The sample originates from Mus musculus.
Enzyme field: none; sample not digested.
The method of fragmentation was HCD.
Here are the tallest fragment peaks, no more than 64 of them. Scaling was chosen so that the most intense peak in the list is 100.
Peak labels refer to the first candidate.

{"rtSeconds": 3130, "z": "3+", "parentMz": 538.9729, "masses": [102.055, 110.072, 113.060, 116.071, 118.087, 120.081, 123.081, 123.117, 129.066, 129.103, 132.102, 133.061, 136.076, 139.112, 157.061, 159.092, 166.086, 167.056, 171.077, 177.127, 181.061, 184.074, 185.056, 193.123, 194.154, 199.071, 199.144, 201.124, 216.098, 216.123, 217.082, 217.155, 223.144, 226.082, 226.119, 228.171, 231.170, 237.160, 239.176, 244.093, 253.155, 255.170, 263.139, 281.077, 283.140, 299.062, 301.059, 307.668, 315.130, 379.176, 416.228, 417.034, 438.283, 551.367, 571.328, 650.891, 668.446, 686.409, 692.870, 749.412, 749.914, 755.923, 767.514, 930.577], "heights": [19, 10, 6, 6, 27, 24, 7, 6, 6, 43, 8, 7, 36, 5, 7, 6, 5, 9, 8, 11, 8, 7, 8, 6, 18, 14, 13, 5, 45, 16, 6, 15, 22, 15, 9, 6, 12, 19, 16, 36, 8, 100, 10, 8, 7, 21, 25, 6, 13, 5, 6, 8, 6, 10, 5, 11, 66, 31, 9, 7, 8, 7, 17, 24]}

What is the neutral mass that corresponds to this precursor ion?
1613.897 Da [(m/z − 1.00728) × 3].

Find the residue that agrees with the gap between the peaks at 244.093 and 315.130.
The gap amounts to 71.037; the matching residue is alanine (A) at residue mass 71.037.

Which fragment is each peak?
immonium E at 102.055, y1+ at 118.087, immonium Y at 136.076, a2+ at 216.098, b2-H2O+ at 226.082, y2+ at 231.170, b2+ at 244.093, b3+ at 315.130, int(PRAI) at 438.283, int(PRAIL) at 551.367, y12++ at 650.891, y6+ at 668.446, y13++ at 686.409, b13++ at 692.870, b14++ at 749.412, b14++ isotope at 749.914, y7+ at 767.514, y8+ at 930.577

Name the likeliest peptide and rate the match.
NEAAGNKYVPRAILV, 99%